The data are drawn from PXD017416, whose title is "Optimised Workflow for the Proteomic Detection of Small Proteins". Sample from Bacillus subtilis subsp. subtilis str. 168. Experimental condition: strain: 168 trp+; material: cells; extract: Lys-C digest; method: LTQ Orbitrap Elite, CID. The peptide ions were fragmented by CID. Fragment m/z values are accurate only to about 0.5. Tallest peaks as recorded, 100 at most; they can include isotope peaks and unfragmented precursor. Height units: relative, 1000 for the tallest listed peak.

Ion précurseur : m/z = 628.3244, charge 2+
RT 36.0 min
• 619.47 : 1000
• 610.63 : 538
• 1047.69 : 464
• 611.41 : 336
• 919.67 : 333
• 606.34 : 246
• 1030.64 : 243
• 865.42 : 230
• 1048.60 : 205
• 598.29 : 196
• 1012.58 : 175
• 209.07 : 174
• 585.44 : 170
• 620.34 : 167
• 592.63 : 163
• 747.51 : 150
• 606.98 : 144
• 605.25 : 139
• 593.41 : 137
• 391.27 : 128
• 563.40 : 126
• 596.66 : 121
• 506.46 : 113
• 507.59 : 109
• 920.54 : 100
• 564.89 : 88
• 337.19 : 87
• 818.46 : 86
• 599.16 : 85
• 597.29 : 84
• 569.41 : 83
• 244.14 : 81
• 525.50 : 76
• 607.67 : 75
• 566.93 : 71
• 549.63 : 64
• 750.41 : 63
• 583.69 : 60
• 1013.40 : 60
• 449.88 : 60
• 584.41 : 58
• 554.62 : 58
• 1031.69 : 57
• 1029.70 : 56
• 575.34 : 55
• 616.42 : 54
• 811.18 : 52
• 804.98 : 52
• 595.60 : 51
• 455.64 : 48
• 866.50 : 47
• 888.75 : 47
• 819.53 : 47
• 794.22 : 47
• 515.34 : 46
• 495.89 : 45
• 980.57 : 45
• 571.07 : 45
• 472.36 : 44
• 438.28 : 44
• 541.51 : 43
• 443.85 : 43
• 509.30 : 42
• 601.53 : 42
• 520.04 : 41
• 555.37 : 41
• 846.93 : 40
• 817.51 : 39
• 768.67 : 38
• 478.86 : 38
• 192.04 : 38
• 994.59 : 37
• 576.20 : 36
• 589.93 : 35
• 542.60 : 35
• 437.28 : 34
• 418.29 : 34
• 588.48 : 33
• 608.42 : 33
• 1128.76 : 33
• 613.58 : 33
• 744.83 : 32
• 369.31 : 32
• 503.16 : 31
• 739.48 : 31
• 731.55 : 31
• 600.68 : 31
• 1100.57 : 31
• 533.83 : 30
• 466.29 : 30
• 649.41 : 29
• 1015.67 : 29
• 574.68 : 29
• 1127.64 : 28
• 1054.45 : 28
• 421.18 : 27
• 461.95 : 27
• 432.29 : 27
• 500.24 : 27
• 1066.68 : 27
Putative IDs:
- AHQTALQDFPK, 99%
Mods: none | Chemical formula: C56H86N16O17 | Share of listed intensity explained: 45% | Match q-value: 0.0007 | Observed mass: 1254.634 Da | Residues whose order the peaks leave open: A1-H2, L6-Q7, P10-K11
Peak labels: 209.07 (b_2), 244.14 (y_2), 337.19 (b_3), 391.27 (y_3), 421.18 (b_4-NH3), 438.28 (b_4), 506.46 (y_4), 509.30 (b_5), 605.25 (b_6-NH3), 616.42 (y_5-H2O), 619.47 (prec-H2O++), 747.51 (y_6), 750.41 (b_7), 818.46 (y_7), 819.53 (y_7 isotope), 865.42 (b_8), 866.50 (b_8 isotope), 919.67 (y_8), 920.54 (y_8 isotope), 994.59 (b_9-H2O), 1012.58 (b_9), 1013.40 (b_9 isotope), 1029.70 (y_9-H2O), 1030.64 (y_9-NH3), 1031.69 (y_9-NH3 isotope), 1047.69 (y_9), 1048.60 (y_9 isotope)